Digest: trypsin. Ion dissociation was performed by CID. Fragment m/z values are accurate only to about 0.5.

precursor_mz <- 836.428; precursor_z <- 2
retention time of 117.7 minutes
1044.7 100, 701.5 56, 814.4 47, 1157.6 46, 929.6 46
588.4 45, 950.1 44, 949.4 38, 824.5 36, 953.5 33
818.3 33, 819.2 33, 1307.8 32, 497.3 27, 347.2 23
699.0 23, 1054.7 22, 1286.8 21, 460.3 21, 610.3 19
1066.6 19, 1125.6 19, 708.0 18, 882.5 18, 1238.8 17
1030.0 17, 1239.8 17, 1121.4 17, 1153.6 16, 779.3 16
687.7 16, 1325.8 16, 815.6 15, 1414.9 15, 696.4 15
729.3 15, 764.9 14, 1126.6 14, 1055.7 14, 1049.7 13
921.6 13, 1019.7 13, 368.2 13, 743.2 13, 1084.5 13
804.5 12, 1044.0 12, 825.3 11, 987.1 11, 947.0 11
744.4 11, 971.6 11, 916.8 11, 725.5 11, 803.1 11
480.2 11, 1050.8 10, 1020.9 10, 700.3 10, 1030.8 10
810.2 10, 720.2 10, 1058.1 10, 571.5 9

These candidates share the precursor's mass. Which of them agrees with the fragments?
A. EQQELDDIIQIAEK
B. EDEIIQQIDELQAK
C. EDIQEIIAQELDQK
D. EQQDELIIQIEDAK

A

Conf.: 99%
Fragment assignments: y3 (347.2) | b3-18 (368.2) | y4 (460.3) | b4-18 (497.3) | y5 (588.4) | b5-18 (610.3) | y6 (701.5) | y12(2+) (708.0) | b6 (743.2) | y7 (814.4) | y8 (929.6) | b8 (971.6) | y9 (1044.7) | b9-18 (1066.6) | b9 (1084.5) | y10 (1157.6) | y11 (1286.8) | b11 (1325.8)